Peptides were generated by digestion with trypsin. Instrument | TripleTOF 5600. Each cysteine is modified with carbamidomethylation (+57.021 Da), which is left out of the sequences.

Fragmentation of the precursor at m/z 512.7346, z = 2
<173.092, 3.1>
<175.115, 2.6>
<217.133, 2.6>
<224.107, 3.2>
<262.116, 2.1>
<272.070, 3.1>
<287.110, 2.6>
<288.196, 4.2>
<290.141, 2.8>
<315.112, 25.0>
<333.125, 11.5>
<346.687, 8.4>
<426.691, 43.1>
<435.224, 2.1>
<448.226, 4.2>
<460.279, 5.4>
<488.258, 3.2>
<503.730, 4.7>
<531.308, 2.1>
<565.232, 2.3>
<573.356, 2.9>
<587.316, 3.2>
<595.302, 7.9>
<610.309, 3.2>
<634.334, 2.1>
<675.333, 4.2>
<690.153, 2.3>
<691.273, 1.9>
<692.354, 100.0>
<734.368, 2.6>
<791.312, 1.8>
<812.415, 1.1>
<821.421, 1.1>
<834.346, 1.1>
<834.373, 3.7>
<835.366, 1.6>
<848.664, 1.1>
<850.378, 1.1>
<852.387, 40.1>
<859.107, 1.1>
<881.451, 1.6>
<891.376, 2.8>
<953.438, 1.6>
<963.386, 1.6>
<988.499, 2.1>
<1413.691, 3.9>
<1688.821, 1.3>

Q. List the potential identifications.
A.
  ATCPFCIR	near certain, 99%

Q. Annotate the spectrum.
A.
mz,ion
175.115,y(1)
288.196,y(2)
448.226,y(3)
595.302,y(4)
692.354,y(5)
346.687,y(5)²⁺
852.387,y(6)
426.691,y(6)²⁺
953.438,y(7)
173.092,b(2)
333.125,b(3)
850.378,b(7)
675.333,y(5)-NH3
835.366,y(6)-NH3
315.112,b(3)-H2O
503.730,p-H2O²⁺

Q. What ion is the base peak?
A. m/z 692.354 represents y(5), namely the last 5 residues (PFCIR), charge 1+.

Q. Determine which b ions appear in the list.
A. b2, b3 and b7.

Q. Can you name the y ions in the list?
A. y1, y2, y3, y4, y5, y6 and y7.

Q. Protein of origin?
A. Protein-export protein SecB (secB, A0A5C2LHQ7), residues 10 to 17 (not unique: other genes encoding it, 1).